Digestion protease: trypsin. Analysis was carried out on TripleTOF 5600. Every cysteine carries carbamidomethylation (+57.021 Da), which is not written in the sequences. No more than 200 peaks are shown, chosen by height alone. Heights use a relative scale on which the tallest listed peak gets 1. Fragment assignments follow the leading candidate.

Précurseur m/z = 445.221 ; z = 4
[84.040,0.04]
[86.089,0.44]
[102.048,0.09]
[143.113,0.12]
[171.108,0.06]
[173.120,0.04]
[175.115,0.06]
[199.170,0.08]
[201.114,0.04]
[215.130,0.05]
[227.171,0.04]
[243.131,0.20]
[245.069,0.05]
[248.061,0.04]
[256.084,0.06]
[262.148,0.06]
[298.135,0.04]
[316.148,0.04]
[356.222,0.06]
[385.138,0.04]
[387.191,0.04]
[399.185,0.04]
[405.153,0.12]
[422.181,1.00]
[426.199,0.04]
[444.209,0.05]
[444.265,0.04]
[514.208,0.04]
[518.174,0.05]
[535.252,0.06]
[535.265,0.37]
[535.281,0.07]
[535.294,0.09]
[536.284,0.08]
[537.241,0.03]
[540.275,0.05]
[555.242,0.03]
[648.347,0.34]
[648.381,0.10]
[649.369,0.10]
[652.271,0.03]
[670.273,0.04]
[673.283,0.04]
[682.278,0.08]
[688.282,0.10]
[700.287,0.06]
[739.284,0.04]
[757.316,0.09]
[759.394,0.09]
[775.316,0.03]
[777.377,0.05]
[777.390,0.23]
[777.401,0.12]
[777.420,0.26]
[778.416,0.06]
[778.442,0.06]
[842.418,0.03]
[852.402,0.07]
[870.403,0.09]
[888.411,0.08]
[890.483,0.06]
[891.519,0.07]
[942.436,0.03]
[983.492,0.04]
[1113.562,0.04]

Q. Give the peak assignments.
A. y2 at 262.148, y3 at 422.181, y4 at 535.265, y5 at 648.347, y6 at 777.390, y7 at 890.483, b7 at 688.282, b8 at 775.316, b9 at 888.411, y3-NH3 at 405.153, y6-H2O at 759.394, y15-NH3^2+ at 852.402, b5-H2O at 426.199, b6-H2O at 555.242, b7-H2O at 670.273, int DSL at 316.148

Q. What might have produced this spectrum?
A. GLGTDEDSLIEIICSR
Certainty: high

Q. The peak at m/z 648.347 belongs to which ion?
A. m/z: 648.347 | Ion: y5 | Description: the last 5 residues (IICSR), charge 1+